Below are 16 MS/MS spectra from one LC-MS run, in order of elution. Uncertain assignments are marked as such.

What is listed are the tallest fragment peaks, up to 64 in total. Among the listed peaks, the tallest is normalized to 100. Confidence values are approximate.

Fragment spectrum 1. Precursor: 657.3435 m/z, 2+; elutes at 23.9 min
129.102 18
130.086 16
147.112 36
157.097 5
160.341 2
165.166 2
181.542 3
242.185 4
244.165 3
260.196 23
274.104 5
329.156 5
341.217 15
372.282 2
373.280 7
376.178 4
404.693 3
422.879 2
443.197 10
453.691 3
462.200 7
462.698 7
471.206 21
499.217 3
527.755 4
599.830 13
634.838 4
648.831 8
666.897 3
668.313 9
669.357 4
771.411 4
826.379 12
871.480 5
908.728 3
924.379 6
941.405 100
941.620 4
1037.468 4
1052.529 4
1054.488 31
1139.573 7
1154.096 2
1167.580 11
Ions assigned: 147.112 y1 +K | 260.196 y2 +I | 373.280 y3 +I | 871.480 y8 | 599.830 y11(2+) +GRN | 329.156 b3 +N(+0.98)GR | 443.197 b4 +N | 668.313 b6 +PQ | 826.379 b8 +TG | 941.405 b9 +D | 471.206 b9(2+) | 1054.488 b10 +I | 1167.580 b11 +I | 129.102 y1-H2O | 130.086 y1-NH3 | 242.185 y2-H2O | 376.178 b7-H2O(2+) | 924.379 b9-NH3 | 462.200 b9-H2O(2+) | 462.698 b9-NH3(2+) | 1037.468 b10-NH3 | 1139.573 a11 | 648.831 precursor-NH3(2+) | 274.104 int TGD | 499.217 int PQTGD
Possible sequences:
#1 N(+0.98)GRNPQTGDIIK - secure

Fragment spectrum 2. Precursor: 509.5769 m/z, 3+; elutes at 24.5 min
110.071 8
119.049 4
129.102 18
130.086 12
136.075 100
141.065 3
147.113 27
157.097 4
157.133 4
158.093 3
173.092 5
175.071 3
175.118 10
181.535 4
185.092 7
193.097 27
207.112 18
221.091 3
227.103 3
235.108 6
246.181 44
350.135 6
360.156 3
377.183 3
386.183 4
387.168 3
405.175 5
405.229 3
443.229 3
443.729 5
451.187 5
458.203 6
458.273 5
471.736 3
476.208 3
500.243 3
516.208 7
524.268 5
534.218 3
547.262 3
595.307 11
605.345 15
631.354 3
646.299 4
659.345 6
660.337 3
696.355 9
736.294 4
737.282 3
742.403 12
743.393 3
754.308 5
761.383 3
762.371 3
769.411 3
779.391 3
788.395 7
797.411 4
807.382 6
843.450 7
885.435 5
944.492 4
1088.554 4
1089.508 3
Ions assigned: 175.118 y1 +R | 405.229 y3 +VM | 605.345 y5 +SI | 742.403 y6 +H | 843.450 y7 +T | 944.492 y8 +T | 1088.554 y10 +GS | 235.108 b2 +YA | 350.135 b3 +D | 158.093 y1-NH3 | 207.112 a2 | 110.071 imm(H) | 136.075 imm(Y)
Possible sequences:
#1 YADSGSTTHSIVMR at M+2 - secure

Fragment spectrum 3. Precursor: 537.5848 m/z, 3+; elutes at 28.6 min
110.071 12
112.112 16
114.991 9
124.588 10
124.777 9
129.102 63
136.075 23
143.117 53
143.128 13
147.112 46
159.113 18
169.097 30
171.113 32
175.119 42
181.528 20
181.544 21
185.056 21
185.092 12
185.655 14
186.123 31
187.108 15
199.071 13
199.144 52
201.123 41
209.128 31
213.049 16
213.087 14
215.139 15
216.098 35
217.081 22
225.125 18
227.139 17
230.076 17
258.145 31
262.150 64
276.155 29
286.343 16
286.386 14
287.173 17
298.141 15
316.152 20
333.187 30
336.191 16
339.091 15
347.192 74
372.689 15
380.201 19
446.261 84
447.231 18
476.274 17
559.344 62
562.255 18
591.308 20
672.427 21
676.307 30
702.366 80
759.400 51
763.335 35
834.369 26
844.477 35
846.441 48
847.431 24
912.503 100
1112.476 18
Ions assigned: 175.119 y1 +R | 333.187 y3 +SA | 447.231 y4 +N | 562.255 y5 +N(+0.98) | 676.307 y6 +N | 763.335 y7 +S | 834.369 y8 +A | 1112.476 y10 +YD | 171.113 b2 +GL | 143.117 a2 | 136.075 imm(Y)
Possible sequences:
#1 GLISQYDASNN(+0.98)NSAR - probable

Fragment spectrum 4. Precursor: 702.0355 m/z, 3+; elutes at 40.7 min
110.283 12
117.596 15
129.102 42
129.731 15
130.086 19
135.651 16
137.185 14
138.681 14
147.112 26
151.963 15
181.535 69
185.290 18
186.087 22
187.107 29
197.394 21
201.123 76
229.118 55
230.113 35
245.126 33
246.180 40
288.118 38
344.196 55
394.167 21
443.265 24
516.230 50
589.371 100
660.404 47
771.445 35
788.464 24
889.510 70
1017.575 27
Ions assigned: 147.112 y1 +K | 246.180 y2 +V | 589.371 y5 +PFV | 660.404 y6 +A | 788.464 y7 +Q | 889.510 y8 +T | 1017.575 y9 +Q | 229.118 b2 +VE | 516.230 b5 +TAD | 129.102 y1-H2O | 130.086 y1-NH3 | 771.445 y7-NH3 | 201.123 a2 | 186.087 int GQ | 187.107 int VS | 230.113 int QT | 245.126 int PF | 288.118 int TAD | 344.196 int PFV | 443.265 int PFVV
Possible sequences:
#1 VETADVSVGQTQTQAPFVVK - probable

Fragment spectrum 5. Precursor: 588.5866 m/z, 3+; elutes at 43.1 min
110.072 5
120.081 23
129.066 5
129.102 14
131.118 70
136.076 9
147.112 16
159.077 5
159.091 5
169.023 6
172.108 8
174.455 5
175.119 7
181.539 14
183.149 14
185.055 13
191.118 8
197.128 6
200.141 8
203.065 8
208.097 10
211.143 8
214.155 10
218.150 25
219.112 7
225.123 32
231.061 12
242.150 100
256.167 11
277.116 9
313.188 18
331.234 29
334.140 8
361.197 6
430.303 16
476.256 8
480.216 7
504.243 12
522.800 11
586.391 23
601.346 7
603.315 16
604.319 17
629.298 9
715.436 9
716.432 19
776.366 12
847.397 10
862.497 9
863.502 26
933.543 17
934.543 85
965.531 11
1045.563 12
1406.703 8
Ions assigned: 175.119 y1 +R | 361.197 y2 +W | 629.298 y4 +MH | 776.366 y5 +F | 847.397 y6 +A | 231.061 b2 +DD | 203.065 a2 | 110.072 imm(H) | 120.081 imm(F) | 159.091 imm(W)
Possible sequences:
#1 DDENIN(+0.98)SQAFMHWR - uncertain
#2 DDEN(+0.98)INSQAFMHWR - outside chance
#3 DDENINSQ(+0.98)AFMHWR - outside chance

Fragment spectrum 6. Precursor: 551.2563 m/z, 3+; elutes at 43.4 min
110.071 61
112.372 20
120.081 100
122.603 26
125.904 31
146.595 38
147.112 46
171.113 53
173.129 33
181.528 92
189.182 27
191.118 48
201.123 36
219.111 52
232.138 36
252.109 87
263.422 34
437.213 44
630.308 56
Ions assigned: 232.138 y2 +GR | 630.308 y5 +PDW | 219.111 b2 +AF | 191.118 a2 | 120.081 imm(F)
Possible sequences:
#1 AFIVN(+0.98)GTGGGM(+15.99)PDWGR - outside chance

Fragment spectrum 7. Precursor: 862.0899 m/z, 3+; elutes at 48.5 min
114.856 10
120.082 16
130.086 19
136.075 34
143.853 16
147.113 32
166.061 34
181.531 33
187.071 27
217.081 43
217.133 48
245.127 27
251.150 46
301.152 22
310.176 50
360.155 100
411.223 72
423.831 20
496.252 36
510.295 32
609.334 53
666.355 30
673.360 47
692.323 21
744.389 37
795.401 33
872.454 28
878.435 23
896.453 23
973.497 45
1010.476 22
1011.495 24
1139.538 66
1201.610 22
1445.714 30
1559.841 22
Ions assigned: 147.113 y1 +K | 310.176 y2 +Y | 411.223 y3 +T | 510.295 y4 +V | 673.360 y5 +Y | 744.389 y6 +A | 872.454 y7 +Q | 973.497 y8 +T | 1201.610 y10 +DL | 1445.714 y12 +PF | 251.150 b2 +IH | 496.252 b5 +STG | 609.334 b6 +L | 666.355 b7 +G | 795.401 b8 +E | 896.453 b9 +T | 1010.476 b10 +N | 1139.538 b11 +Q(+0.98) | 692.323 b13(2+) +PF | 130.086 y1-NH3 | 878.435 b9-H2O | 187.071 int GE | 217.133 int PF-CO | 245.127 int PF | 301.152 int TQA | 360.155 int PFD | 120.082 imm(F) | 136.075 imm(Y)
Possible sequences:
#1 IHSTGLGETNQ(+0.98)PFDLTQAYVTYK - uncertain
#2 IHSTGLGETN(+0.98)QPFDLTQAYVTYK - outside chance

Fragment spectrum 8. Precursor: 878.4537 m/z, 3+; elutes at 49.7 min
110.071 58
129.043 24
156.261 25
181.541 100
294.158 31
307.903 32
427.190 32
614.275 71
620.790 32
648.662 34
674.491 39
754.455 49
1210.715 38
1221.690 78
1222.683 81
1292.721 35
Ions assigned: 754.455 y8 | 1221.690 y13 | 1292.721 y14 +A | 614.275 b12(2+) | 110.071 imm(H) | 1222.683 y13 iso1
Possible sequences:
#1 FSGATHGMMIGHIAPEAAVGGPIAALR at M+1 - uncertain

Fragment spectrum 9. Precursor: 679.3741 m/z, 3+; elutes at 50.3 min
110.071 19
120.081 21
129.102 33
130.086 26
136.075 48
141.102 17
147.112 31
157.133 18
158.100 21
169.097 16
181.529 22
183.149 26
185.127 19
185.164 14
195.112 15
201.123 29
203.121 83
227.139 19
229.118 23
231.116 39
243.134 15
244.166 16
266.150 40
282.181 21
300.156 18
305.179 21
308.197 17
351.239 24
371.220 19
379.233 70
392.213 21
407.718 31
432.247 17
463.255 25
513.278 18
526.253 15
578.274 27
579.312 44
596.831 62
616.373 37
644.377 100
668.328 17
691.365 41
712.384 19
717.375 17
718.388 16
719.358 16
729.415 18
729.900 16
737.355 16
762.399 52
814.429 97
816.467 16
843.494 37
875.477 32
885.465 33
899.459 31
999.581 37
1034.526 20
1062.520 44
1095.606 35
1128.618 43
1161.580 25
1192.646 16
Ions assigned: 147.112 y1 +K | 717.375 y7 | 814.429 y8 +P | 407.718 y8(2+) | 885.465 y9 +A | 1095.606 y11 +PL | 1192.646 y12 +P | 596.831 y12(2+) | 579.312 b6 | 129.102 y1-H2O | 130.086 y1-NH3 | 201.123 y2-NH3 | 266.150 int APP | 282.181 int PAL | 300.156 int GEL | 308.197 int LPP | 379.233 int PPAL | 526.253 int PGELE
Possible sequences:
#1 EAPPALPPAPPLAPGELEAAK - probable

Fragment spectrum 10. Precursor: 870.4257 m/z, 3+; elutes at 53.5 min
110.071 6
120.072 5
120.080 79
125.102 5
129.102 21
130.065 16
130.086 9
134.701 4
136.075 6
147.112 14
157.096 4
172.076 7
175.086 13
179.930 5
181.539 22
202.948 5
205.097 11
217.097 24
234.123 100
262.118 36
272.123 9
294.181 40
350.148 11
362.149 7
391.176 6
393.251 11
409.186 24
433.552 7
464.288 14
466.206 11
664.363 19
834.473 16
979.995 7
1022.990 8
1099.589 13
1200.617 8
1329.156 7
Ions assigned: 147.112 y1 +K | 294.181 y2 +F | 393.251 y3 +V | 464.288 y4 +A | 664.363 y6 +AE | 834.473 y8 +GI | 1099.589 y10 +HQ | 1200.617 y11 +T | 1022.990 y19(2+) | 262.118 b2 +NF | 409.186 b3 +F | 466.206 b4 +G | 129.102 y1-H2O | 130.086 y1-NH3 | 391.176 b3-H2O | 234.123 a2 | 157.096 int GV | 205.097 int FG | 272.123 int AEA | 110.071 imm(H) | 120.080 imm(F)
Possible sequences:
#1 NFFGVSN(+0.98)NTQGELTHQGIAEAVFK - uncertain
#2 NFFGVSNN(+0.98)TQGELTHQGIAEAVFK - uncertain
#3 NFFGVSNNTQ(+0.98)GELTHQGIAEAVFK - outside chance

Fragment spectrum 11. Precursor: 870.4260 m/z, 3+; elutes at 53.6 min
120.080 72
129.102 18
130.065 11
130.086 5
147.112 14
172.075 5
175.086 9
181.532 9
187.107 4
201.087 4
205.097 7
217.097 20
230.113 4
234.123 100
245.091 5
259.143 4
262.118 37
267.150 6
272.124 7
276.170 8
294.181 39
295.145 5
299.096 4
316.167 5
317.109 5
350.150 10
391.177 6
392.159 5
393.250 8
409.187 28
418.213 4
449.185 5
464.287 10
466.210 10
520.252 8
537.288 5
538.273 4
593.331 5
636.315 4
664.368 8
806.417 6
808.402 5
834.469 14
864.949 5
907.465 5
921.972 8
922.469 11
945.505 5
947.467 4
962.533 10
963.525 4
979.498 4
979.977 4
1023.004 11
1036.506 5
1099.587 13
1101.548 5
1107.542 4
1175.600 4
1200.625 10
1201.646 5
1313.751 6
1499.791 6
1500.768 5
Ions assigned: 147.112 y1 +K | 294.181 y2 +F | 393.250 y3 +V | 464.287 y4 +A | 593.331 y5 +E | 664.368 y6 +A | 834.469 y8 +GI | 962.533 y9 +Q | 1099.587 y10 +H | 1499.791 y14 | 864.949 y16(2+) +TQ | 921.972 y17(2+) +N | 1023.004 y19(2+) +SN(+0.98) | 262.118 b2 +NF | 409.187 b3 +F | 466.210 b4 +G | 129.102 y1-H2O | 130.086 y1-NH3 | 276.170 y2-H2O | 945.505 y9-NH3 | 245.091 b2-NH3 | 391.177 b3-H2O | 392.159 b3-NH3 | 449.185 b4-NH3 | 234.123 a2 | 187.107 int VS | 201.087 int AE | 205.097 int FG | 230.113 int TQ | 267.150 int FF-CO | 272.124 int AEA | 295.145 int FF | 317.109 int SN(+0.98)N | 120.080 imm(F) | 922.469 y17(2+) iso1
Possible sequences:
#1 NFFGVSN(+0.98)NTQGELTHQGIAEAVFK - favoured
#2 NFFGVSNN(+0.98)TQGELTHQGIAEAVFK - outside chance
Localization is not certain.

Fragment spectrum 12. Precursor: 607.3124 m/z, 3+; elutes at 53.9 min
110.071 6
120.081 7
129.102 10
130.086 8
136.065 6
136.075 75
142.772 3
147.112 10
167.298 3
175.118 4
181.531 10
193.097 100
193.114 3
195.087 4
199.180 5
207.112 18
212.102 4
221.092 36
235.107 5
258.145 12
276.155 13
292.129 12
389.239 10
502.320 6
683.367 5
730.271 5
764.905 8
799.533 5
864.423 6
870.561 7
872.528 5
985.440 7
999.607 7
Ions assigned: 147.112 y1 +K | 276.155 y2 +E | 389.239 y3 +L | 502.320 y4 +L | 799.533 y7 +IAL | 870.561 y8 +A | 999.607 y9 +E | 683.367 y13(2+) | 764.905 y14(2+) +Y | 221.092 b2 +GY | 292.129 b3 +A | 129.102 y1-H2O | 130.086 y1-NH3 | 258.145 y2-H2O | 193.097 a2 | 195.087 int GH | 207.112 int YA-CO | 235.107 int YA | 110.071 imm(H) | 136.075 imm(Y)
Possible sequences:
#1 GYAYGN(+0.98)GHEAIALLLEK - probable

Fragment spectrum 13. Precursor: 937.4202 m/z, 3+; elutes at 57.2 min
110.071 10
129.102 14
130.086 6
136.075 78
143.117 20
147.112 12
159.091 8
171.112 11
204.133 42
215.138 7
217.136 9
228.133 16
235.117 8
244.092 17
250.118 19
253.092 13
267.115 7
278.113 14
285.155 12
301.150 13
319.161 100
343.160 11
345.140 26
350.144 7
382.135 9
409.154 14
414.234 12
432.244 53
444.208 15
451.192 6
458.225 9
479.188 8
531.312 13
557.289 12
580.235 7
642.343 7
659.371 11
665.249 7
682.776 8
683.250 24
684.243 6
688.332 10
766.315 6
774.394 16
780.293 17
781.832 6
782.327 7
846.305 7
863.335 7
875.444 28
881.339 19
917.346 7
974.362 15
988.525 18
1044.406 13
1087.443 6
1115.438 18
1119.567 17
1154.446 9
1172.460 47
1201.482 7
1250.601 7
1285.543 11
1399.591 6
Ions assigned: 147.112 y1 +K | 204.133 y2 +G | 301.150 y3 +N(-17.03) | 414.234 y4 +I | 451.192 b4 | 580.235 b5 +E | 766.315 b6 +W | 881.339 b7 +D | 1044.406 b8 +Y | 1115.438 b9 +A | 1172.460 b10 +G | 1285.543 b11 +I | 1399.591 b12 +N | 781.832 b13(2+) +Y | 129.102 y1-H2O | 130.086 y1-NH3 | 863.335 b7-H2O | 1154.446 b10-H2O | 171.112 a2 | 1087.443 a9 | 285.155 int GIN | 343.160 int DQV | 345.140 int TDQ | 350.144 int PHD | 382.135 int HDE | 409.154 int NYM | 444.208 int TDQV | 458.225 int LTDQ | 479.188 int PHDE | 780.293 int PHDEWD | 110.071 imm(H) | 136.075 imm(Y) | 159.091 imm(W) | 782.327 b13(2+) iso1
Possible sequences:
#1 TPHDEWDYAGINYMM(+15.99)LTDQVIN(-17.03)GK - uncertain
#2 TPHDEWDYAGINYM(+15.99)MLTDQVIN(-17.03)GK - outside chance
Localization is not certain.

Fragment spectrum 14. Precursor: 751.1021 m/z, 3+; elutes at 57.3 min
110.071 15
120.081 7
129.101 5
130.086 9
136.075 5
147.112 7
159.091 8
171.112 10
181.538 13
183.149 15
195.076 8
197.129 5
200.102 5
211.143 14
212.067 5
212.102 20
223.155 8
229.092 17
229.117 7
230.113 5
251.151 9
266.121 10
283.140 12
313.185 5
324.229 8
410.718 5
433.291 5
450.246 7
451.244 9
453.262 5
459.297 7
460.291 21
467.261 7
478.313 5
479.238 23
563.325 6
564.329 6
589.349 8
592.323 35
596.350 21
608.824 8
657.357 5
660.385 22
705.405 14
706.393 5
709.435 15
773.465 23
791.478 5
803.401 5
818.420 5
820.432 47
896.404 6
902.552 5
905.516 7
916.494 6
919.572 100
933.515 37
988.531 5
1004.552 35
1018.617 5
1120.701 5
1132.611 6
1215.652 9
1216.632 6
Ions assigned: none made
Possible sequences: unassigned

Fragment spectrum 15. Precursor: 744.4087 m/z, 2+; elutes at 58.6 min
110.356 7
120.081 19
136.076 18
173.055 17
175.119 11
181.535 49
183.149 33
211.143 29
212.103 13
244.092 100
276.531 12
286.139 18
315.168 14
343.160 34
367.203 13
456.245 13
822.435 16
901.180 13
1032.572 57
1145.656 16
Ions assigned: 822.435 y7 | 1032.572 y9 +PI | 1145.656 y10 +L | 173.055 b2 +DG | 244.092 b3 +A | 343.160 b4 +V | 456.245 b5 +L | 315.168 a4 | 183.149 int LP-CO | 211.143 int LP | 286.139 int LN(+0.98)G | 136.076 imm(Y)
Possible sequences:
#1 DGAVLPILNLN(+0.98)GYK - favoured
#2 DGAVLPILN(+0.98)LNGYK - outside chance
Localization is not certain.

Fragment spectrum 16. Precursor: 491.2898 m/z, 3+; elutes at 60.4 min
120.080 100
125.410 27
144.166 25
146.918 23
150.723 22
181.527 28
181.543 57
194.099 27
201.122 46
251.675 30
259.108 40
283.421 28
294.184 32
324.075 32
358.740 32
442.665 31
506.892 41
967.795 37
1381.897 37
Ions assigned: none made
Possible sequences: unknown

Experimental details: In terms of species, the sample is from Methylomirabilis (SeqCode). Proteomic profiling of a bioreactor enrichment culture of Candidatus Methylomirabilis performing methane-dependent complete denitrification. Per the protocol, three biological replicates were sampled at the enrichment stage (day 380) and at the purification stage (day 1330); only one run is deposited. Experimental condition: treatment: methane-dependent complete denitrification; method: LC-MS/MS data-dependent acquisition. enzyme=trypsin. Precursor fragmentation: HCD.